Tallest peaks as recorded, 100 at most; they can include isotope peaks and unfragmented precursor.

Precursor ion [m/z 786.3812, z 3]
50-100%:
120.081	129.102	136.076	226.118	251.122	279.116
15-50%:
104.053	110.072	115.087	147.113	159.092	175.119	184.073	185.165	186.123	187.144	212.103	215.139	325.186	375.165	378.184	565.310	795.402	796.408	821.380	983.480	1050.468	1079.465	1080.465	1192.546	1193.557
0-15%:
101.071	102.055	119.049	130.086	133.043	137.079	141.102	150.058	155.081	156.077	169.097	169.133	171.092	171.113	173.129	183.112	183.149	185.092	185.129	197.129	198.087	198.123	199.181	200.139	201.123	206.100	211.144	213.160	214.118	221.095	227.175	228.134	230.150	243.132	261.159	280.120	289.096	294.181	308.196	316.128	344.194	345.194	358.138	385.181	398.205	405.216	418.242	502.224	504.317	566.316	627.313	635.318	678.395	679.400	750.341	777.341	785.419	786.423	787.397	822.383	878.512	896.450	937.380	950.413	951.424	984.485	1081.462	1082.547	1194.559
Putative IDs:
- NPYPGTFC(cam)LPQVSTPAGFEFK - 99%
Calculated mass: 2356.1198 Da; Error: +0.8 ppm; Explained intensity: 38%; Order taken from the database: N1-P2, P4-C8, P10-Q11, P15-A16, G17-E19
Matched peaks: Q immonium = 101.071; E immonium = 102.055; F immonium = 120.081; y1-18 = 129.102; y1-17 = 130.086; C(cam) immonium = 133.043; Y immonium = 136.076; Y immonium iso1 = 137.079; y1 = 147.113; b2 = 212.103; PAG internal = 226.118; y2 = 294.181; PQV internal = 325.186; b3-17 = 358.138; b3 = 375.165; y7(2+) = 398.205; y3-18 = 405.216; y5 = 627.313; y7 = 795.402; y7 iso1 = 796.408; y8 = 896.450; b8 = 937.380; y9 = 983.480; y9 iso1 = 984.485; b9 = 1050.468; y10 = 1082.547

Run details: The sample was obtained from Neurospora crassa. Experimental condition: strain: FGSC 2489; genotype: wild type; medium: Vogel's salts, pre-grown on 2% sucrose; treatment: glucomannodextrins; dose: 2 mM; time: 2 minute. Protease used: trypsin. The experiment used Q Exactive as its mass spectrometer.